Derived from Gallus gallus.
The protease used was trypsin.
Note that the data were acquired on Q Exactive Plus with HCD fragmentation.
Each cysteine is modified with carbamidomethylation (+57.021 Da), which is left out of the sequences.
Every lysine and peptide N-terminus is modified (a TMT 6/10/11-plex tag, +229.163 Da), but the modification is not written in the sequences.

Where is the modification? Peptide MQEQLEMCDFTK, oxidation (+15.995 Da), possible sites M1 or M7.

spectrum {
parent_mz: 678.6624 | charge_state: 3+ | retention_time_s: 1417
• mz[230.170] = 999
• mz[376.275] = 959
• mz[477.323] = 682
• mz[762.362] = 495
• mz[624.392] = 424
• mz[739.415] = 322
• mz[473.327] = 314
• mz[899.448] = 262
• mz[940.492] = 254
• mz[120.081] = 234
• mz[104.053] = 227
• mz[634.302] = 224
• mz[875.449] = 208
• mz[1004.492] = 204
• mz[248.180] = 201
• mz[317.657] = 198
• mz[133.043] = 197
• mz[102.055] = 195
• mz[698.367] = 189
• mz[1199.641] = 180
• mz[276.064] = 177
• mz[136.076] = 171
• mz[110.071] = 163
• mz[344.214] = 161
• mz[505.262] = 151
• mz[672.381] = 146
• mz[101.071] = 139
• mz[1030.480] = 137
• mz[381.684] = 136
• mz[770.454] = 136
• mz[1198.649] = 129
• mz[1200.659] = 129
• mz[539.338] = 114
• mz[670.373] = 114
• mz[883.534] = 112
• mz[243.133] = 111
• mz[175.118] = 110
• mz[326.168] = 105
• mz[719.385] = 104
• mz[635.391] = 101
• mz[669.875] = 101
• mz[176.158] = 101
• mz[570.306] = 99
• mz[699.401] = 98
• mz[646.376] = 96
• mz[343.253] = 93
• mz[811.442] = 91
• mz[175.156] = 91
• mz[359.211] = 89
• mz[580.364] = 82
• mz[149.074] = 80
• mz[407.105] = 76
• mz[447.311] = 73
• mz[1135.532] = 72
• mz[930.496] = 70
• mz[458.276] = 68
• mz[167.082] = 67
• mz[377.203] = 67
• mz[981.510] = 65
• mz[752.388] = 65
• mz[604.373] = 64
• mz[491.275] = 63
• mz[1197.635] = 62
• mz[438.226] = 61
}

site: M1 | peptide: M[Oxidation]QEQLEMCDFTK. A fit to b3 at 634.302, b4 at 762.362 and b5 at 875.449 is obtained with M1 and not with M7.

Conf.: almost certain, 99%
Peaks accounted for: 376.275 -> y1 +K; 477.323 -> y2 +T; 624.392 -> y3 +F; 739.415 -> y4 +D; 899.448 -> y5 +C; 1030.480 -> y6 +M; 377.203 -> b1 +M[Oxidation]; 505.262 -> b2 +Q; 634.302 -> b3 +E; 762.362 -> b4 +Q; 875.449 -> b5 +L; 1004.492 -> b6 +E; 1135.532 -> b7 +M; 570.306 -> b3-CH4SO; 698.367 -> b4-CH4SO; 940.492 -> b6-CH4SO; 243.133 -> int(LE); 276.064 -> int(CD); 407.105 -> int(MCD); 101.071 -> Imm-Q; 102.055 -> Imm-E; 104.053 -> Imm-M; 120.081 -> Imm-F; 133.043 -> Imm-C(cam); 230.170 -> cleaved tag